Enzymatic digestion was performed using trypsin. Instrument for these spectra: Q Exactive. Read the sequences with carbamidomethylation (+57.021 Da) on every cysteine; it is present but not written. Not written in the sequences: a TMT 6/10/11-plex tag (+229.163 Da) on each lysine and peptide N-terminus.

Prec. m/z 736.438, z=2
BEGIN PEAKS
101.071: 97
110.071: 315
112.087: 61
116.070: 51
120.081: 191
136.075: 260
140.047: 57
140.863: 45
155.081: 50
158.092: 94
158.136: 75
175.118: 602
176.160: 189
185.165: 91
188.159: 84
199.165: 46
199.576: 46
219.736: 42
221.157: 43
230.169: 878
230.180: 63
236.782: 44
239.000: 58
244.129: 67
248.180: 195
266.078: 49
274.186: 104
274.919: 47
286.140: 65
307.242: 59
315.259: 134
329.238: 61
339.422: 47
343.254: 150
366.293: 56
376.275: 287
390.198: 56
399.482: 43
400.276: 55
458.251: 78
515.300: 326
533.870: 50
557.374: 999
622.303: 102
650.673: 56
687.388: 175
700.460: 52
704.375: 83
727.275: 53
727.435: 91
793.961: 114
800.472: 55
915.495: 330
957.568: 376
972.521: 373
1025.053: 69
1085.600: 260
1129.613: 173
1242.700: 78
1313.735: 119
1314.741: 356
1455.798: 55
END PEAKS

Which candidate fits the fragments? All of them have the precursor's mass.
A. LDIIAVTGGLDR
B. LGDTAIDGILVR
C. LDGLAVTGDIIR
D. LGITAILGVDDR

B: LGDTAIDGILVR. The b and y ions that match come to 3 for A, 13 for B, 5 for C and 4 for D.

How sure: 0.99
Assigned peaks: 112.087 -> imm(R-NH3), 158.092 -> y1-NH3, 175.118 -> y1, 230.169 -> intact tag, 274.186 -> y2, 286.140 -> int IDG, 315.259 -> a1, 343.254 -> b1, 400.276 -> b2, 515.300 -> b3, 557.374 -> y5, 687.388 -> b5, 727.435 -> precursor-H2O(2+), 800.472 -> b6, 915.495 -> b7, 957.568 -> y9, 972.521 -> b8, 1085.600 -> b9, 1129.613 -> y11